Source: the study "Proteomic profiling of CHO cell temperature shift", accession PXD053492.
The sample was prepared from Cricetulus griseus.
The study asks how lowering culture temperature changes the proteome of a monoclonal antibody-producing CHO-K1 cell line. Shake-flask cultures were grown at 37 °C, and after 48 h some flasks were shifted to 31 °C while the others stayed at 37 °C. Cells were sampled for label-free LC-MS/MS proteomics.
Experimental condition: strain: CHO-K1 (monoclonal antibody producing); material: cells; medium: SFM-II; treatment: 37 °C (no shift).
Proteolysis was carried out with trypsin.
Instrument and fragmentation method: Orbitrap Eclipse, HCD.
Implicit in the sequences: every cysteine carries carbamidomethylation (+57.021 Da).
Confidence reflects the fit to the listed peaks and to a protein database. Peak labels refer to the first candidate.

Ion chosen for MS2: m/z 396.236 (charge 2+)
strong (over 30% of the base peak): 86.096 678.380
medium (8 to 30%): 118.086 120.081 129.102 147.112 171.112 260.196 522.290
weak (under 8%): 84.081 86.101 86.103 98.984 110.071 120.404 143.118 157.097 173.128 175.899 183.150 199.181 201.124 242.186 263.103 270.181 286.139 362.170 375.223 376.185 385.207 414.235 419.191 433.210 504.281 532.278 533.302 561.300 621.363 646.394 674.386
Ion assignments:
mz,ion
147.112,y1 +K
260.196,y2 +L
375.223,y3 +D
522.290,y4 +F
621.363,y5 +V
678.380,y6 +G
171.112,b2 +IG
270.181,b3 +V
532.278,b5 +FD
129.102,y1-H2O
504.281,y4-H2O
143.118,a2
242.186,a3
157.097,internal GV
263.103,internal FD
362.170,internal VFD
376.185,internal FDL
419.191,internal GVFD
84.081,K-NH3 immonium
86.096,L/I immonium
120.081,F immonium
Match: IGVFDLK (almost certain)
Modifications: none; Molecular formula: C38H62N8O10; Monoisotopic mass: 790.4589 Da; Explained intensity: 84%; Bond coverage: 6 of 6; Protein match: Delta(14)-sterol reductase LBR (Lbr, G3GRA0); Organism: Cricetulus griseus; Measured neutral mass: 790.457 Da